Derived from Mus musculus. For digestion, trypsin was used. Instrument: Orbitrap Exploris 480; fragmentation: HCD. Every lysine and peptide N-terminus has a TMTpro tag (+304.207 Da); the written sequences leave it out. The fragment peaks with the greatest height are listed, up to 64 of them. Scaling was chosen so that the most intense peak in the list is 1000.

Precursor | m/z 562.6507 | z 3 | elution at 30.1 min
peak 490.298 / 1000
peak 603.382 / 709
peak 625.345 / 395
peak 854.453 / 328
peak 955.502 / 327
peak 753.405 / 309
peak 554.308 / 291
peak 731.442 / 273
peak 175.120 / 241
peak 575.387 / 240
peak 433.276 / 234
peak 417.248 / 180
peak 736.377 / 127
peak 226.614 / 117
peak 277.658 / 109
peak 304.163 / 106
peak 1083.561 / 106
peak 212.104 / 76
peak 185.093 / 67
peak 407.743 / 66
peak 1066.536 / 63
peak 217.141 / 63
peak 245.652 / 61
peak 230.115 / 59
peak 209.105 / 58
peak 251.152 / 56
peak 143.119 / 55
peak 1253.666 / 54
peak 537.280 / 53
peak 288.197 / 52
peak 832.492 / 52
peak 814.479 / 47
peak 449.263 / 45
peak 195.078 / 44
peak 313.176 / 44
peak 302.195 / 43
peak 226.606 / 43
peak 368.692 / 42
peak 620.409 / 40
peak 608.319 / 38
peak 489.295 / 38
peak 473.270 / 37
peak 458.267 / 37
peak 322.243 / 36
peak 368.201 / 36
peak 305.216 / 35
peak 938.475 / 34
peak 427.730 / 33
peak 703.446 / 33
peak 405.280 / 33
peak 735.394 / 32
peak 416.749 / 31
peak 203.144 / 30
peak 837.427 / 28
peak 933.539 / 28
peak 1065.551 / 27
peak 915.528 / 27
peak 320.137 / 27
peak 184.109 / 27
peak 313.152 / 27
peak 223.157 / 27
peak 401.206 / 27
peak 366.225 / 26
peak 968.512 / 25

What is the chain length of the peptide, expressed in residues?
12 residues in total.

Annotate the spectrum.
{"175.120": "y1+", "304.163": "y2+", "417.248": "y3+", "554.308": "y4+", "277.658": "y4++", "625.345": "y5+", "313.176": "y5++", "753.405": "y6+", "854.453": "y7+", "427.730": "y7++", "955.502": "y8+", "1083.561": "y9+", "1253.666": "y11+", "433.276": "b1+", "490.298": "b2+", "603.382": "b3+", "731.442": "b4+", "832.492": "b5+", "933.539": "b6+", "537.280": "y4-NH3+", "608.319": "y5-NH3+", "735.394": "y6-H2O+", "736.377": "y6-NH3+", "368.201": "y6-H2O++", "368.692": "y6-NH3++", "837.427": "y7-NH3+", "938.475": "y8-NH3+", "1065.551": "y9-H2O+", "1066.536": "y9-NH3+", "473.270": "b2-NH3+", "814.479": "b5-H2O+", "915.528": "b6-H2O+", "405.280": "a1+", "575.387": "a3+", "703.446": "a4+", "209.105": "int AH", "212.104": "int QT-H2O", "223.157": "int HL-CO", "230.115": "int QT", "251.152": "int HL", "305.216": "whole tag"}

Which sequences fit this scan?
QGLQTTQAHLER [0.99]

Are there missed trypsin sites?
No missed sites.